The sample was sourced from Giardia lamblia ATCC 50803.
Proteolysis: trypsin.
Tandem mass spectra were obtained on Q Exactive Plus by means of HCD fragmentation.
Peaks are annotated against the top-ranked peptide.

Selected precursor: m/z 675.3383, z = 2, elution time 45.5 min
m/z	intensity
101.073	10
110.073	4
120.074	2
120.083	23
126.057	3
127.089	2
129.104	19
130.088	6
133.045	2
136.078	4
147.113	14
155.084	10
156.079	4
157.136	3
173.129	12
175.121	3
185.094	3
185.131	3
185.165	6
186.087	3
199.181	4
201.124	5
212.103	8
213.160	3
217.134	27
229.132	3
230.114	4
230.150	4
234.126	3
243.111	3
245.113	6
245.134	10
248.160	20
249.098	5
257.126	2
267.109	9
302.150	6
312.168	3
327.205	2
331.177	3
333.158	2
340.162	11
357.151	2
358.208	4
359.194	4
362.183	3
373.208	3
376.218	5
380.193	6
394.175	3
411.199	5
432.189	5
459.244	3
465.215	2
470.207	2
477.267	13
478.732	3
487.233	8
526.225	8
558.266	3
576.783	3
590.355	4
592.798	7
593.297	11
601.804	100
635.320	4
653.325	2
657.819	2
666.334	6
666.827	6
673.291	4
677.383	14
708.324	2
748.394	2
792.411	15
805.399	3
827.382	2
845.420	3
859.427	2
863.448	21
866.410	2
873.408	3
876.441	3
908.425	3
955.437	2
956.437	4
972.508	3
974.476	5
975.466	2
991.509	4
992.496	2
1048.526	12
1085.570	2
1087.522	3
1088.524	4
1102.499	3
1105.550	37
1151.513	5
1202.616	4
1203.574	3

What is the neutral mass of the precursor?
From (m/z − 1.00728) × 2 we get 1348.662 Da.

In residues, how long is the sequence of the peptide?
13 residues in total.

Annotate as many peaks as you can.
147.113 (y1 +K), 248.160 (y2 +T), 376.218 (y3 +Q), 477.267 (y4 +T), 590.355 (y5 +L), 677.383 (y6 +S), 792.411 (y7 +D), 863.448 (y8 +A), 991.509 (y9 +Q), 1048.526 (y10 +G), 1105.550 (y11 +G), 601.804 (y12(2+) +P), 302.150 (b3 +FPG), 487.233 (b5 +GQ), 558.266 (b6 +A), 673.291 (b7 +D), 873.408 (b9 +SL), 1203.574 (b12 +TQT), 130.088 (y1-NH3), 230.150 (y2-H2O), 358.208 (y3-H2O), 359.194 (y3-NH3), 1088.524 (y11-NH3), 592.798 (y12-H2O(2+)), 593.297 (y12-NH3(2+)), 470.207 (b5-NH3), 217.134 (a2), 845.420 (a9), 666.334 (prec-H2O(2+)), 666.827 (prec-NH3(2+)), 173.129 (SL-CO internal), 186.087 (GQ internal), 201.124 (SL internal), 212.103 (PGG internal), 230.114 (TQ internal), 243.111 (GGQ internal), 257.126 (GQA internal), 340.162 (PGGQ internal), 411.199 (PGGQA internal), 526.225 (PGGQAD internal), 120.083 (Imm-F)

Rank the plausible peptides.
- FPGGQADSLTQTK (prob. 99%)

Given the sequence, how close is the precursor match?
Using the theoretical m/z of 675.3384, one obtains an error of -0.2 ppm.